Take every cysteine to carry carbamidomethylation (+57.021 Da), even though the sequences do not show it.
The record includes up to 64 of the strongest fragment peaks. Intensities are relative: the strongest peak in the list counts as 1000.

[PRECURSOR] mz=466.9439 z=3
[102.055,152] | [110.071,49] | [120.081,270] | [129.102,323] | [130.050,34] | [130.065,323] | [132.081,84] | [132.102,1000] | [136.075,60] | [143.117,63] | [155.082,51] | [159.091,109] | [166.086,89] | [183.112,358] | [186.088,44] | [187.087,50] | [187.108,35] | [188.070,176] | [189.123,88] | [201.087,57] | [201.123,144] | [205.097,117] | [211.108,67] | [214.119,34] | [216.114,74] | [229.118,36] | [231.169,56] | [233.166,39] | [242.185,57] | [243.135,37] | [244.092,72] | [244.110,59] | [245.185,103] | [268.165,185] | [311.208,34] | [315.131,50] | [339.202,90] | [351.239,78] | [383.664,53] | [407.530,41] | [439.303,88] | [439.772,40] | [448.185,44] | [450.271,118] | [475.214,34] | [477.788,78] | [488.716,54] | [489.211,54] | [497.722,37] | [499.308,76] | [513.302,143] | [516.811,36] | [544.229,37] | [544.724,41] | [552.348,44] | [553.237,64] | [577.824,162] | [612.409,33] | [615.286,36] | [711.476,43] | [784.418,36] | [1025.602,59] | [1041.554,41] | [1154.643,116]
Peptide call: IKKLEVNEAELL (confident, 99%)
Modifications: none; Calculated mass: 1397.8130 Da; Precursor mass error: -2.2 ppm; Explained intensity: 31%; Bonds covered: 7 of 11; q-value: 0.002; Organism: Homo sapiens; Precursor neutral mass: 1397.810 Da; Specificity: one end was not made by the enzyme; Residues the ladder does not order: I1-K2, K3-E5, N7-E8
Fragment ions:
102.055: E immonium
132.102: y1
242.185: b2
245.185: y2
315.131: internal NEA
477.788: b8 2+
513.302: b9 2+
577.824: b10 2+
612.409: b5
711.476: b6
1025.602: b9
1154.643: b10

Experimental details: Sample from Homo sapiens. Conditions of this sample: material: prefrontal cortex, sarkosyl-insoluble filament extract; clinical group: FTLD-TDP type C; extract: sarkosyl-insoluble, chymotrypsin digest; fraction: 2. The protein sample was treated with chymotrypsin for digestion. Acquisition details: instrument Q Exactive Plus, fragmentation HCD.